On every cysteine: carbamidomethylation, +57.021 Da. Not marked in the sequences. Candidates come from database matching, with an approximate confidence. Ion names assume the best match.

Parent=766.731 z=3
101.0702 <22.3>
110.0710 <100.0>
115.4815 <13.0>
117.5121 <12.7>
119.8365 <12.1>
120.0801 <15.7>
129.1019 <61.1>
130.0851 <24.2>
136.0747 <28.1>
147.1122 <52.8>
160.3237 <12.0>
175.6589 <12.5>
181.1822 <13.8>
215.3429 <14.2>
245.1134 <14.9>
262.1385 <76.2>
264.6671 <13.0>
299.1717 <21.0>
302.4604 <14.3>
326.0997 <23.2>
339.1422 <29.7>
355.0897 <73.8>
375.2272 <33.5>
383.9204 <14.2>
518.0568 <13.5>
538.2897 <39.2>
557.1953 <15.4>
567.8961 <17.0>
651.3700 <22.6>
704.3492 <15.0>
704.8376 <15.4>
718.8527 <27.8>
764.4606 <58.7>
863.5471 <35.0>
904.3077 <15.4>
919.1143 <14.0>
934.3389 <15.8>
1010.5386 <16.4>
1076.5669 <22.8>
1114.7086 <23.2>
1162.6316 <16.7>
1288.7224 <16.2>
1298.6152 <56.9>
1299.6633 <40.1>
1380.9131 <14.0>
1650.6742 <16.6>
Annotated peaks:
147.1122: y1+ +K
262.1385: y2+ +D
375.2272: y3+ +L
538.2897: y4+ +Y
651.3700: y5+ +I
764.4606: y6+ +L
339.1422: b3+ +SNH
1298.6152: b12+
129.1019: y1-H2O+
130.0851: y1-NH3+
245.1134: y2-NH3+
110.0710: imm H
136.0747: imm Y
Proposed peptide: SNHVSRTEVSSNHVLIYLDK
Probability: 90%
Chemical formula: C99H160N30O33; Explained intensity: 48%; Bonds covered: 8 of 19; Source protein: Alpha-2-macroglobulin (A2M, P01023); Location: 1402-1421

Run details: The specimen is from Homo sapiens. The protein sample was treated with trypsin for digestion. Fragmentation method: HCD.